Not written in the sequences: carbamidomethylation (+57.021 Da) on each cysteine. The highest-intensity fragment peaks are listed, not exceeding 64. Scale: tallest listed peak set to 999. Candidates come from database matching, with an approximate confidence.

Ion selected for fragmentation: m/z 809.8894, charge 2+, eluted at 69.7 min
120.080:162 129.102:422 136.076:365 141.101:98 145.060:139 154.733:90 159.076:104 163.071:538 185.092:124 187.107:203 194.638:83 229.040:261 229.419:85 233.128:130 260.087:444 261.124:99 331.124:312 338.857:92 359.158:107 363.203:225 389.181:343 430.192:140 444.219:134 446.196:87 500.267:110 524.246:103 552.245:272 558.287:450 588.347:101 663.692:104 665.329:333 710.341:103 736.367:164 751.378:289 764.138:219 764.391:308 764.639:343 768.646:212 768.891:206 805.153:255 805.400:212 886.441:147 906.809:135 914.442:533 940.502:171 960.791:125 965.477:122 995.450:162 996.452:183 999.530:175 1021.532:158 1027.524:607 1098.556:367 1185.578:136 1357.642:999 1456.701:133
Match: KYAPSGFYIASGDVSG
Est. probability: 0.99
Elemental formula: C74H107N17O24; Theoretical neutral mass: 1617.7675 Da; Matched intensity: 52%; Taxon: Homo sapiens; Neutral mass: 1617.764 Da
What each peak is:
120.080 162 imm. F
129.102 422 ?
136.076 365 imm. Y
141.101 98 ?
145.060 139 y2-H2O
154.733 90 ?
159.076 104 ?
163.071 538 y2
185.092 124 ?
187.107 203 ?
194.638 83 ?
229.040 261 ?
229.419 85 ?
233.128 130 ?
260.087 444 internal SGD
261.124 99 ?
331.124 312 internal ASGD
338.857 92 ?
359.158 107 y4-H2O
363.203 225 b3
389.181 343 internal PSGF
430.192 140 ?
444.219 134 ?
446.196 87 ?
500.267 110 ?
524.246 103 ?
552.245 272 internal PSGFY
558.287 450 ?
588.347 101 ?
663.692 104 ?
665.329 333 internal PSGFYI
710.341 103 ?
736.367 164 ?
751.378 289 b7
764.138 219 ?
764.391 308 ?
764.639 343 ?
768.646 212 ?
768.891 206 ?
805.153 255 ?
805.400 212 ?
886.441 147 a8
906.809 135 ?
914.442 533 b8
940.502 171 ?
960.791 125 ?
965.477 122 ?
995.450 162 ?
996.452 183 ?
999.530 175 a9
1021.532 158 ?
1027.524 607 b9
1098.556 367 b10
1185.578 136 b11
1357.642 999 b13
1456.701 133 b14

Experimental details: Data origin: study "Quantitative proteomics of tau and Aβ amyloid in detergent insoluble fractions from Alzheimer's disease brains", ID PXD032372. Biological source: Homo sapiens. The digestion used Lys-N. Fragmentation was carried out by HCD, with Orbitrap Eclipse as the instrument.